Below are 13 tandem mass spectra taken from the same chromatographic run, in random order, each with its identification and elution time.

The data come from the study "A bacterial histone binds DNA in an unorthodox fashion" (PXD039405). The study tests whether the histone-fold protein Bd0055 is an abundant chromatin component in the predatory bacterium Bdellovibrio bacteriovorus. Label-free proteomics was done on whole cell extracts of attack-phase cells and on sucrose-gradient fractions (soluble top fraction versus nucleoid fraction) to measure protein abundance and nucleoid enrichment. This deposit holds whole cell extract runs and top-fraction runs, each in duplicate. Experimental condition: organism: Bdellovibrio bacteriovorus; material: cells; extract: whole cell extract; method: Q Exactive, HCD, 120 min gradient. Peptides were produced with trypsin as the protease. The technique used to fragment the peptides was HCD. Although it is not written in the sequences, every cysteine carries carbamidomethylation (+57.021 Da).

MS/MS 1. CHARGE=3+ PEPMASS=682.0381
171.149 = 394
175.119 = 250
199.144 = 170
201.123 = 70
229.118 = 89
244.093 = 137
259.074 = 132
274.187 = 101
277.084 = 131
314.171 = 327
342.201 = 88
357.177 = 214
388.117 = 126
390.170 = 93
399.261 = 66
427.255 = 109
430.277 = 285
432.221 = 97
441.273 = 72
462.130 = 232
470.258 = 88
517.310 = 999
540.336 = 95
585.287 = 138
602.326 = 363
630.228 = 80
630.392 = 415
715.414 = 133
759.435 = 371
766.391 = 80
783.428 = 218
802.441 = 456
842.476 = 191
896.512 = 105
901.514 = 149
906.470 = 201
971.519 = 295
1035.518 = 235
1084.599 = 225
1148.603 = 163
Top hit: VVDLLNEIIEM[Oxidation]EISGVVR, 99%
Peaks accounted for:
* 517.310 = y5
* 630.392 = y6
* 171.149 = a2
* 759.435 = y7
* 314.171 = b3
* 971.519 = y9-CH4SO
* 430.277 = y4
* 175.119 = y1
* 1035.518 = y9
* 1084.599 = y10-CH4SO
* 783.428 = b7
* 357.177 = internal-LNE
* 906.470 = y8
* 842.476 = y8-CH4SO
* 199.144 = b2
* 1148.603 = y10
* 244.093 = internal-NE
* 259.074 = internal-EM[Oxidation]-H2O
* 277.084 = internal-EM[Oxidation]
* 427.255 = b4
* 896.512 = b8
* 274.187 = y2
* 540.336 = b5
* 390.170 = internal-IEM[Oxidation]
* 229.118 = internal-DL
* 470.258 = internal-LLNE
* 342.201 = internal-DLL
* 766.391 = b7-NH3
* 441.273 = internal-VDLL
* 201.123 = internal-IS
* 399.261 = a4
RT: 144.0 min

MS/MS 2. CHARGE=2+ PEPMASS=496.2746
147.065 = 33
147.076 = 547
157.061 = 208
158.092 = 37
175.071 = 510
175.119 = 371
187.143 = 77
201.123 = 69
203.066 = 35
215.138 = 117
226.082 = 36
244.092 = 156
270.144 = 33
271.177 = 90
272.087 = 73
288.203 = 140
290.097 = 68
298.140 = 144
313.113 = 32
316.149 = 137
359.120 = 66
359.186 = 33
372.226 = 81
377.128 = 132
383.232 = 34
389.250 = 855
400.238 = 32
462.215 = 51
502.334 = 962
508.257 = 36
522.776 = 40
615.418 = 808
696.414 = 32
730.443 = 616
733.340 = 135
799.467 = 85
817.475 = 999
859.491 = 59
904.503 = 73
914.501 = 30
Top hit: SSSDLITIR, 99%
Peaks accounted for:
* 817.475 = y7
* 502.334 = y4
* 389.250 = y3
* 615.418 = y5
* 730.443 = y6
* 147.076 = a2
* 175.071 = b2
* 175.119 = y1
* 157.061 = b2-H2O
* 244.092 = b3-H2O
* 298.140 = internal-SDL-H2O
* 288.203 = y2
* 316.149 = internal-SDL
* 377.128 = b4
* 215.138 = internal-IT
* 271.177 = y2-NH3
* 799.467 = y7-H2O
* 372.226 = y3-NH3
* 187.143 = internal-IT-CO
* 272.087 = internal-SSD-H2O
* 904.503 = y8
* 290.097 = internal-SSD
* 359.120 = b4-H2O
* 158.092 = y1-NH3
* 203.066 = internal-SD
* 400.238 = y7-H2O 2+
RT: 77.9 min

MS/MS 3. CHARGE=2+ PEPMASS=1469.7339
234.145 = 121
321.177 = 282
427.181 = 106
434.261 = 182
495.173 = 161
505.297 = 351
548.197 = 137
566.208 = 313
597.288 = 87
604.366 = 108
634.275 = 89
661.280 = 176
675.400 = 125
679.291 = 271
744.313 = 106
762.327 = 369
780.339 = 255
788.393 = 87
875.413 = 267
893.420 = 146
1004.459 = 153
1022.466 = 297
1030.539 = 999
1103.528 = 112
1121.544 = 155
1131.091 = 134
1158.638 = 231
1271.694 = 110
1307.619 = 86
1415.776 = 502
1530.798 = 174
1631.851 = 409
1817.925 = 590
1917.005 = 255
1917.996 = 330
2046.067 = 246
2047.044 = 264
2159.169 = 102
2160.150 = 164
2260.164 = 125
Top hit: TDYDALTLEVWTDGSLKPEEAVALSSK, 99%
Peaks accounted for:
* 1030.539 = y10
* 1817.925 = y17
* 1415.776 = y14
* 1631.851 = y16
* 762.327 = b7-H2O
* 505.297 = y5
* 1917.996 = y18 13C
* 566.208 = b5
* 1022.466 = b9
* 321.177 = y3
* 679.291 = b6
* 875.413 = b8-H2O
* 1917.005 = y18
* 780.339 = b7
* 1158.638 = y11
* 434.261 = y4
* 661.280 = b6-H2O
* 1530.798 = y15
* 495.173 = b4
* 1121.544 = b10
* 1004.459 = b9-H2O
* 893.420 = b8
* 548.197 = b5-H2O
* 2260.164 = y21
* 675.400 = y7
* 234.145 = y2
* 1103.528 = b10-H2O
* 604.366 = y6
* 427.181 = internal-PEEA
* 597.288 = internal-PEEAVA
* 1307.619 = b11
RT: 130.7 min

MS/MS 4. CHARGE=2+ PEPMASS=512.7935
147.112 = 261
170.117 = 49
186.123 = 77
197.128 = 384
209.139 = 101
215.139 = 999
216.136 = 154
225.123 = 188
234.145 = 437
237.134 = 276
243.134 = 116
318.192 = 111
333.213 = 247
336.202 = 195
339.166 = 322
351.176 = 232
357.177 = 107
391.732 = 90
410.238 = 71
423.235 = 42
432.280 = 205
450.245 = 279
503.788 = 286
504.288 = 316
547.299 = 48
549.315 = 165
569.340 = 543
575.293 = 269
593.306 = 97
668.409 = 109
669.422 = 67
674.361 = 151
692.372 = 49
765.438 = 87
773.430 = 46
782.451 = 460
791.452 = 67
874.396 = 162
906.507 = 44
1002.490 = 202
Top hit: EINVHVVSK, 99%
Peaks accounted for:
* 215.139 = a2
* 569.340 = y5
* 782.451 = y7
* 234.145 = y2
* 339.166 = b3-H2O
* 504.288 = p-H2O 2+ 13C
* 503.788 = p-H2O 2+
* 450.245 = internal-NVHV
* 237.134 = internal-VH
* 575.293 = b5-H2O
* 147.112 = y1
* 333.213 = y3
* 351.176 = internal-NVH
* 432.280 = y4
* 336.202 = internal-VHV
* 225.123 = b2-H2O
* 216.136 = y2-H2O
* 674.361 = b6-H2O
* 243.134 = b2
* 668.409 = y6
* 357.177 = b3
* 209.139 = internal-VH-CO
* 593.306 = b5
* 391.732 = y7 2+
* 692.372 = b6
* 773.430 = b7-H2O
* 423.235 = internal-HVVS
RT: 49.6 min

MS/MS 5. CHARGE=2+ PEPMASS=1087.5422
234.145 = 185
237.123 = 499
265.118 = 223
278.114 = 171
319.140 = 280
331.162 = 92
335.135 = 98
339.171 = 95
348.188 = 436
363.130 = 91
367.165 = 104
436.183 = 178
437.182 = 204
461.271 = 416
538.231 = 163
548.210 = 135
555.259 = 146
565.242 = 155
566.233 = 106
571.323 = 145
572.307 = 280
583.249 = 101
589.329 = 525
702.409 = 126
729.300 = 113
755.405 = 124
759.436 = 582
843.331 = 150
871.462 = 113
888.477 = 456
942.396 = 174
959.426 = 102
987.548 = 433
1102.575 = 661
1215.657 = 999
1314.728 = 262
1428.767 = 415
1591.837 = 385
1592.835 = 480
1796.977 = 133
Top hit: TYNGFYNVLDVEGIQLNSK, 99%
Peaks accounted for:
* 1215.657 = y11
* 1102.575 = y10
* 759.436 = y7
* 589.329 = y5
* 237.123 = a2
* 1592.835 = y14 13C
* 888.477 = y8
* 348.188 = y3
* 987.548 = y9
* 461.271 = y4
* 1428.767 = y13
* 1591.837 = y14
* 319.140 = internal-NGF
* 572.307 = y5-NH3
* 1314.728 = y12
* 265.118 = b2
* 234.145 = y2
* 436.183 = b4
* 942.396 = b8-NH3
* 278.114 = internal-YN
* 565.242 = b5-H2O
* 843.331 = b7-NH3
* 555.259 = a5
* 571.323 = y5-H2O
* 702.409 = y6
* 959.426 = b8
* 583.249 = b5
* 335.135 = internal-YNG
* 331.162 = y3-NH3
RT: 129.9 min

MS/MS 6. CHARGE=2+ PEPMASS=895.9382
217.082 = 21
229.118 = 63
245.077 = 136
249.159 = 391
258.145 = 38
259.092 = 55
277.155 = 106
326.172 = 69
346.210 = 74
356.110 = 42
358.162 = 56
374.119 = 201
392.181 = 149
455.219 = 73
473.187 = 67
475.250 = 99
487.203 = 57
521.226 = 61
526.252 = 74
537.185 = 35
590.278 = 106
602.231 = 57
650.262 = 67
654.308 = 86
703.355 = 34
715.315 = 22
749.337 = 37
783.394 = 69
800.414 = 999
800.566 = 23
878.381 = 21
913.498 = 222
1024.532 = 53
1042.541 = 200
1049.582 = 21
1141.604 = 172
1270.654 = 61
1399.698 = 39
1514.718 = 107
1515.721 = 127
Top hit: YIDEEVEIPLDEAQK, 99%
Peaks accounted for:
* 800.414 = y7
* 249.159 = a2
* 913.498 = y8
* 374.119 = internal-DEE
* 1042.541 = y9
* 1141.604 = y10
* 392.181 = b3
* 245.077 = internal-DE
* 1515.721 = y13 13C
* 1514.718 = y13
* 277.155 = b2
* 590.278 = y5
* 475.250 = y4
* 654.308 = internal-PLDEAQ
* 346.210 = y3
* 526.252 = internal-PLDEA
* 783.394 = y7-NH3
* 326.172 = internal-PLD
* 650.262 = b5
* 473.187 = internal-DEEV
* 229.118 = internal-ID
* 1270.654 = y11
* 521.226 = b4
* 487.203 = internal-IDEE
* 358.162 = internal-IDE
* 259.092 = internal-EE
* 1024.532 = y9-H2O
* 356.110 = internal-DEE-H2O
* 1399.698 = y12
* 258.145 = y2-NH3
* 749.337 = b6
* 703.355 = y6
* 878.381 = b7
* 217.082 = internal-DE-CO
RT: 113.0 min

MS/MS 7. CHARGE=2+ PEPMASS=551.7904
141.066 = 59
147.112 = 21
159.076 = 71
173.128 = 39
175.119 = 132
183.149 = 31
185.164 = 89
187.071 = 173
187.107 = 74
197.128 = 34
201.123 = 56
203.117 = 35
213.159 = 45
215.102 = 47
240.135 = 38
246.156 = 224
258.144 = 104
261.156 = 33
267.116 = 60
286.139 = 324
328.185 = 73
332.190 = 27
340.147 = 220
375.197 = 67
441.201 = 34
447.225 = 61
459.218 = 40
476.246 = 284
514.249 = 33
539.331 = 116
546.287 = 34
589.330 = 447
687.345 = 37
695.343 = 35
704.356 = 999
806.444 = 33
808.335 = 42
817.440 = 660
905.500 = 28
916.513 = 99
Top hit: ADVLDITEAR, 99%
Peaks accounted for:
* 704.356 = y6
* 817.440 = y7
* 589.330 = y5
* 286.139 = b3
* 476.246 = y4
* 246.156 = y2
* 187.071 = b2
* 175.119 = y1
* 258.144 = a3
* 916.513 = y8
* 185.164 = internal-VL-CO
* 187.107 = internal-DV-CO
* 328.185 = internal-DVL
* 159.076 = a2
* 375.197 = y3
* 215.102 = internal-DV
* 213.159 = internal-VL
* 459.218 = y4-NH3
* 514.249 = b5
RT: 92.9 min

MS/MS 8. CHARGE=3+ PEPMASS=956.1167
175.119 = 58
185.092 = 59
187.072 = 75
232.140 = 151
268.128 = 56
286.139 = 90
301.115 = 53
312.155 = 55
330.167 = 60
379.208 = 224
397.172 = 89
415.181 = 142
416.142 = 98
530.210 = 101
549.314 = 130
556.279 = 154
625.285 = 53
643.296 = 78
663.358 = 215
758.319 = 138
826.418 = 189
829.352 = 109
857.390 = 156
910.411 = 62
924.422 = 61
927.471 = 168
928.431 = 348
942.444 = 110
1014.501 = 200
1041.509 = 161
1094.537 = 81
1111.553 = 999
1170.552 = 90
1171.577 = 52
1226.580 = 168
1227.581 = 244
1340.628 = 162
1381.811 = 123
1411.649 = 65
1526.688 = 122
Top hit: VPSTEDLDAIEGIDANDPSTYNGLFGR, 99%
Peaks accounted for:
* 1111.553 = y10
* 928.431 = b9
* 1227.581 = b12
* 379.208 = y3
* 663.358 = y6
* 1014.501 = y9
* 826.418 = y7
* 927.471 = y8
* 1226.580 = y11
* 1340.628 = y12
* 1041.509 = b10
* 857.390 = b8
* 556.279 = y10 2+
* 232.140 = y2
* 415.181 = internal-PSTE
* 549.314 = y5
* 1526.688 = y14
* 530.210 = internal-PSTED
* 416.142 = internal-DAND
* 286.139 = internal-PST
* 1170.552 = b11
* 1094.537 = y10-NH3
* 643.296 = internal-PSTEDL
* 187.072 = internal-DA
* 1411.649 = y13
* 910.411 = b9-H2O
* 185.092 = internal-PS
* 175.119 = y1
* 268.128 = internal-PST-H2O
* 301.115 = internal-DAN
RT: 131.8 min

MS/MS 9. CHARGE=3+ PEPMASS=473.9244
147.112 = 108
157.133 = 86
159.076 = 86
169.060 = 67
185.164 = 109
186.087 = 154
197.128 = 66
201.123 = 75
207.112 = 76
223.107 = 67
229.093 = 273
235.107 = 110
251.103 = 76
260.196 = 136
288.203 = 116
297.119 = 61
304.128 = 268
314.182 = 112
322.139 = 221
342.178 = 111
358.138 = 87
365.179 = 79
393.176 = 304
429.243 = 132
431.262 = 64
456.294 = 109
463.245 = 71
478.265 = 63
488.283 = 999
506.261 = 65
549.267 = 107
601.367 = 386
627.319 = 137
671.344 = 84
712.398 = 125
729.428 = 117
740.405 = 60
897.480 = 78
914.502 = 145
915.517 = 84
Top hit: ASYAIGQQIGGNLK, 99%
Peaks accounted for:
* 488.283 = y5
* 601.367 = y6
* 393.176 = b4
* 229.093 = internal-GGN
* 304.128 = b3-H2O
* 322.139 = b3
* 186.087 = internal-GQ
* 914.502 = y9
* 260.196 = y2
* 429.243 = y8 2+
* 712.398 = y7-NH3
* 729.428 = y7
* 342.178 = internal-IGGN
* 235.107 = internal-YA
* 147.112 = y1
* 159.076 = b2
* 365.179 = a4
* 897.480 = y9-NH3
* 251.103 = internal-SY
* 207.112 = internal-YA-CO
* 223.107 = internal-SY-CO
* 506.261 = b5
* 431.262 = y4
* 478.265 = a5
RT: 83.2 min

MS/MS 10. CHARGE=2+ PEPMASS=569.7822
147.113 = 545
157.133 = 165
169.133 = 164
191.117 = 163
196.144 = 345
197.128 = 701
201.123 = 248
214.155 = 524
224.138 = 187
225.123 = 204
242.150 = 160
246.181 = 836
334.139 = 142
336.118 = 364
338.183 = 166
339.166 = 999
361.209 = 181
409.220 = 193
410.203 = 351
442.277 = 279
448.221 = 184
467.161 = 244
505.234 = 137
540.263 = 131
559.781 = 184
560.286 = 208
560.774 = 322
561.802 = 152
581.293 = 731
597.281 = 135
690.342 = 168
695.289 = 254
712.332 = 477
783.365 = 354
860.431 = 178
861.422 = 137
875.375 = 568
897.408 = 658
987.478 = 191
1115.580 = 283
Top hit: QLNAMGYDVK, 99%
Peaks accounted for:
* 339.166 = b3-NH3
* 246.181 = y2
* 581.293 = y5
* 897.408 = y8
* 875.375 = b8-H2O
* 147.113 = y1
* 214.155 = a2
* 712.332 = y6
* 336.118 = internal-GYD
* 783.365 = y7
* 410.203 = b4-NH3
* 560.774 = p-H2O 2+
* 467.161 = internal-MGYD
* 225.123 = b2-NH3
* 409.220 = b4-H2O
* 224.138 = b2-H2O
* 361.209 = y3
* 338.183 = b3-H2O
* 242.150 = b2
* 597.281 = b6-H2O
* 540.263 = b5-H2O
RT: 73.3 min

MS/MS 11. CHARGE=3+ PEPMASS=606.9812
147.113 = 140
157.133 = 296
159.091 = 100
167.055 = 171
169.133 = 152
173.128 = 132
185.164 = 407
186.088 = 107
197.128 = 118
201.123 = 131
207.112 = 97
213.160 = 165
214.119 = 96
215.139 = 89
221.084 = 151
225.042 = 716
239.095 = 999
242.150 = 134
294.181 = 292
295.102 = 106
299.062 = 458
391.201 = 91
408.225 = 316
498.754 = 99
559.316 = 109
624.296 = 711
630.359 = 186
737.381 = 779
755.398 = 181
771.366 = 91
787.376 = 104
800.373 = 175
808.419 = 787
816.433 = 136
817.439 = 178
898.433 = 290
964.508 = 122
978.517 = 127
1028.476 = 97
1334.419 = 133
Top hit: IVNAADDAAGLAISENFK, 99%
Peaks accounted for:
* 808.419 = y7
* 737.381 = y6
* 624.296 = y5
* 185.164 = a2
* 408.225 = y3
* 294.181 = y2
* 898.433 = b10
* 213.160 = b2
* 147.113 = y1
* 242.150 = internal-AGL
* 173.128 = internal-IS-CO
* 201.123 = internal-IS
* 978.517 = y9
* 186.088 = internal-NA
* 214.119 = internal-VN
* 391.201 = y3-NH3
RT: 115.9 min

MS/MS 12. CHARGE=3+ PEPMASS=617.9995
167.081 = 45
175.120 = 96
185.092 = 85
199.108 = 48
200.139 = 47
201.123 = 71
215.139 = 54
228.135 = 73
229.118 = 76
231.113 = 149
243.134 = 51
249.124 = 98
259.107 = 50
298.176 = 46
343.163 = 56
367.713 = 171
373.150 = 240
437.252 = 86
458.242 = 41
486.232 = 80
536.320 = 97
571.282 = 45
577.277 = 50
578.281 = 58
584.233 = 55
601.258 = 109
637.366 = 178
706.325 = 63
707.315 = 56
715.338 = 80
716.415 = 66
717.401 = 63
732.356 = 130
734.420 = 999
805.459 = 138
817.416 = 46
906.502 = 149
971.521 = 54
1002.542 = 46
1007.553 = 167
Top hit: EFNLDLITTAPTVVYR, 99%
Peaks accounted for:
* 734.420 = y6
* 373.150 = b3-H2O
* 637.366 = y5
* 367.713 = y6 2+
* 1007.553 = y9
* 906.502 = y8
* 805.459 = y7
* 732.356 = b6
* 601.258 = b5-H2O
* 249.124 = a2
* 536.320 = y4
* 175.120 = y1
* 437.252 = y3
* 715.338 = b6-NH3
* 486.232 = b4-H2O
* 229.118 = internal-LD
* 228.135 = internal-NL
* 201.123 = internal-TV
* 716.415 = y6-H2O
* 717.401 = y6-NH3
* 343.163 = internal-NLD
* 215.139 = internal-IT
* 259.107 = b2-H2O
* 199.108 = internal-PT
* 200.139 = internal-NL-CO
* 298.176 = internal-PTV
RT: 131.9 min

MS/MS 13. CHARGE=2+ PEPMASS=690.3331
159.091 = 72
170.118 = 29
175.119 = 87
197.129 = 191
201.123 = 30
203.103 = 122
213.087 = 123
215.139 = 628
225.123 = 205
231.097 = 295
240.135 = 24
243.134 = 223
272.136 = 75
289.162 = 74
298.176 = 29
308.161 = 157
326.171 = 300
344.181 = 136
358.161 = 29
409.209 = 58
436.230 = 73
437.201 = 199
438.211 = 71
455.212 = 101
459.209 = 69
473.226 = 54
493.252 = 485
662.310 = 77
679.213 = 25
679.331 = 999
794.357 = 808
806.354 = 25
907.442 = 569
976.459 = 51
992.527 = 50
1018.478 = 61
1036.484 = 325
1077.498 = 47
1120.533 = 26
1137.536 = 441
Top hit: ELTELDWGFNR, 99%
Peaks accounted for:
* 679.331 = y5
* 794.357 = y6
* 215.139 = a2
* 907.442 = y7
* 493.252 = y4
* 1137.536 = y9
* 1036.484 = y8
* 326.171 = b3-H2O
* 231.097 = internal-TE
* 243.134 = b2
* 225.123 = b2-H2O
* 344.181 = b3
* 213.087 = internal-TE-H2O
* 203.103 = internal-TE-CO
* 455.212 = b4-H2O
* 175.119 = y1
* 662.310 = y5-NH3
* 272.136 = y2-NH3
* 289.162 = y2
* 436.230 = y3
* 159.091 = immonium W
* 459.209 = internal-TELD
* 1018.478 = y8-H2O
* 473.226 = b4
* 358.161 = internal-ELD
RT: 124.5 min